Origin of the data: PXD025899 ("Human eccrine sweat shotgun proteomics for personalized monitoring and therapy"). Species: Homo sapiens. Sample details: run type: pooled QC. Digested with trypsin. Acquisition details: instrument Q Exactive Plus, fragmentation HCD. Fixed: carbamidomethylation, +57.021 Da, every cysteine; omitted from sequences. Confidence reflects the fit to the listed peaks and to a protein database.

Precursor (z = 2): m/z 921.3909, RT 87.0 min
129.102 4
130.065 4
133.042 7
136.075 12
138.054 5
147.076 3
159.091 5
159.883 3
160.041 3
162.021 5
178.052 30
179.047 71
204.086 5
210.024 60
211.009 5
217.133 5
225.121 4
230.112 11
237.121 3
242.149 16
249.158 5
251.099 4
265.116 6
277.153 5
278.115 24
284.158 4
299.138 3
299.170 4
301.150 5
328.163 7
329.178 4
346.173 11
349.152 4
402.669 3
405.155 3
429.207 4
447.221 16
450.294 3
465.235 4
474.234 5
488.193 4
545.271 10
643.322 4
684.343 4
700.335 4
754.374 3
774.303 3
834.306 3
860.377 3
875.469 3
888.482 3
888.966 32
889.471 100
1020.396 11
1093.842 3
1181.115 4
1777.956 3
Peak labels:
  179.047 y1
  278.115 y2
  349.152 y3
  242.149 b2
  329.178 b3
  643.322 b6
  700.335 b7
  860.377 b8
  1020.396 b9
  225.121 b2-NH3
  299.170 internal-QAV
  301.150 internal-TQA
  328.163 internal-PFT-H2O
  346.173 internal-PFT
  405.155 internal-CPF
  474.234 internal-PFTQ
  545.271 internal-PFTQA
  133.042 Imm-C(cam)
  159.091 Imm-W
ID: LQSGAWGCCPFTQAVC (secure)
PTMs: only the fixed ones
Formula: C78H116N22O24S3
Bonds covered: 9 of 15
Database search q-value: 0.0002
Species: Homo sapiens
Cleavage: one end was not made by the enzyme
Order not shown by the fragments: L1-Q2, G4-W6, P10-Q13